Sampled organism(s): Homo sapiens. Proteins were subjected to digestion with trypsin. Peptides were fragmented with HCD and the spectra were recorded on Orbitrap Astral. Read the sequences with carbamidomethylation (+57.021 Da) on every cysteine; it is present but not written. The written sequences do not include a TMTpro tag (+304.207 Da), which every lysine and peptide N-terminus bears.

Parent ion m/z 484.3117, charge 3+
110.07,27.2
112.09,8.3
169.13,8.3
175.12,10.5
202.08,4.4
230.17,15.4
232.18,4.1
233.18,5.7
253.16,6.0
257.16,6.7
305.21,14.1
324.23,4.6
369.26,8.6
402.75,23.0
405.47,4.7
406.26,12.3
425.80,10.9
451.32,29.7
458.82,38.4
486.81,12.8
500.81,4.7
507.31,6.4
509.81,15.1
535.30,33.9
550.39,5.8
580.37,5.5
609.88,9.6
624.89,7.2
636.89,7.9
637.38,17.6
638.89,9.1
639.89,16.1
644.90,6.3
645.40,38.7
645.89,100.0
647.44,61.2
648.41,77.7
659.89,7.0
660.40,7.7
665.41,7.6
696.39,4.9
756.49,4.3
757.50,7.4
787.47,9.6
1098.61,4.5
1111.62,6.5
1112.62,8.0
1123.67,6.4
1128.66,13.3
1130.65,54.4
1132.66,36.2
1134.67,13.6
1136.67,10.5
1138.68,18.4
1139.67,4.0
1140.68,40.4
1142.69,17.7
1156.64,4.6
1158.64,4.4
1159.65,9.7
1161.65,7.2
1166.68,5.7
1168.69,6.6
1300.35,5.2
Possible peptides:
* TELRPVK (fairly high, 95%)
Mods: only the fixed ones
Formula: C53[13C]14H117N13[15N]4O17
Bond coverage: 5 of 6
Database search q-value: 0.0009
Observed mass: 1449.913 Da
Labelled peaks: y3+ (647.44), y5++ (458.82), b2+ (535.30), y1+ (451.32), b4++ (402.75), tag ion (305.21), b1+ (406.26), b4-NH3+ (787.47), imm. R-NH3 (112.09), a2+ (507.31), y2+ (550.39), b6++ (500.81), y3++ (324.23)